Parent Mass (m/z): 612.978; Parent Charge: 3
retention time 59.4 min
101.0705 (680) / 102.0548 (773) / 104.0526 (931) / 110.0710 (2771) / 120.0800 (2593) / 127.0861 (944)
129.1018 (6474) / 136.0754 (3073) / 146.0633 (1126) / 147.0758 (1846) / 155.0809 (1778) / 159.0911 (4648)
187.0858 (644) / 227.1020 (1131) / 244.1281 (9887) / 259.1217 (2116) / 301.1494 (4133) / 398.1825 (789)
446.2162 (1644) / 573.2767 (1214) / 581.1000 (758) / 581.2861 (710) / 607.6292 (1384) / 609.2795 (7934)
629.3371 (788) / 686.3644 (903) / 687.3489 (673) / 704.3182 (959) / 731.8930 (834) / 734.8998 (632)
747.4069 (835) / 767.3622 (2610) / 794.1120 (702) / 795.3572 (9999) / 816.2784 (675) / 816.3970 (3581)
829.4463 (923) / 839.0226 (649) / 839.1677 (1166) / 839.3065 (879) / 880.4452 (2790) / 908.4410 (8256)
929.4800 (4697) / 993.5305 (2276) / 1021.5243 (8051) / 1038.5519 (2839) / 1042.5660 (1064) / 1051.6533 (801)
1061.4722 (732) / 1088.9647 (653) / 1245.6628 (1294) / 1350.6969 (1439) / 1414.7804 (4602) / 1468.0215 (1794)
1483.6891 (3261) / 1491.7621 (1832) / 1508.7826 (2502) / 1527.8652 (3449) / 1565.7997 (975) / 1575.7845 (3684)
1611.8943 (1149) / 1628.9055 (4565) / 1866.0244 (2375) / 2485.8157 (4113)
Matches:
1. RSMAYWILKNSWGPQ - firm
Formula: C85H125N23O21S
Monoisotopic mass: 1835.9141 Da
Bonds covered: 9 of 14
Protein's organism: Bos taurus
Peaks accounted for: 147.0758 [y1] | 244.1281 [y2] | 301.1494 [y3] | 816.3970 [y7] | 929.4800 [y8] | 1042.5660 [y9] | 446.2162 [b4] | 609.2795 [b5] | 795.3572 [b6] | 398.1825 [b6 2+] | 908.4410 [b7] | 1021.5243 [b8] | 1350.6969 [b11] | 227.1020 [y2-NH3] | 687.3489 [y11-H2O 2+] | 1575.7845 [b13-H2O] | 581.2861 [a5] | 767.3622 [a6] | 880.4452 [a7] | 993.5305 [a8] | 127.0861 [internal-GP-CO] | 155.0809 [internal-GP] | 101.0705 [imm. Q] | 104.0526 [imm. M] | 136.0754 [imm. Y] | 159.0911 [imm. W]

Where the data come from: Sample species: Bos taurus. Protease treatment was omitted before the peptides were measured.